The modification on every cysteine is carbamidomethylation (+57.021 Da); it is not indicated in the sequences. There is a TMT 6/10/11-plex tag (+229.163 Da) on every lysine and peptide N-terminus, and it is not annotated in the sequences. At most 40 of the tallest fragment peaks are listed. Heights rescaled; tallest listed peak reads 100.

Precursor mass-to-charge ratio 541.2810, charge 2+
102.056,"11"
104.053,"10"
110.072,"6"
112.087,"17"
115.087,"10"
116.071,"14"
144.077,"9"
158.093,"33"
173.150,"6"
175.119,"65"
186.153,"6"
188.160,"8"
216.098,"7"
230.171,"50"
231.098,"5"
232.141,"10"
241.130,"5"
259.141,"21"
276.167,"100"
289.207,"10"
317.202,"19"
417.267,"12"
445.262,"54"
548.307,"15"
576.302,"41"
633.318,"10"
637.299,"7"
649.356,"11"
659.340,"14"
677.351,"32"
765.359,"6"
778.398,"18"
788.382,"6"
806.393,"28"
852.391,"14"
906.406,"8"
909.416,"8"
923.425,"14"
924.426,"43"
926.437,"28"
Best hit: SQMTETR
Probability correct: 0.99
Elemental formula: C40[13C]4H77N12[15N]O16S | Theoretical neutral mass: 1080.5436 Da | Share of listed intensity explained: 74% | Bond coverage: 6 of 6 | Protein match: Titin (Ttn, A2ASS6) | Protein positions: 34305-34311 | Measured neutral mass: 1080.547 Da
Annotated peaks: 276.167 [y2], 175.119 [y1], 445.262 [b2], 230.171 [tag ion], 576.302 [b3], 158.093 [y1-NH3], 677.351 [b4], 806.393 [b5], 259.141 [y2-NH3], 317.202 [b1], 778.398 [a5], 112.087 [immonium R-NH3], 548.307 [a3], 659.340 [b4-H2O], 417.267 [a2], 649.356 [a4], 102.056 [immonium E], 104.053 [immonium M], 289.207 [a1], 637.299 [y5], 765.359 [y6], 788.382 [b5-H2O], 231.098 [internal TE]

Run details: The material is from Mus musculus. Proteins were cut into peptides with trypsin. Spectra were acquired on Q Exactive HF.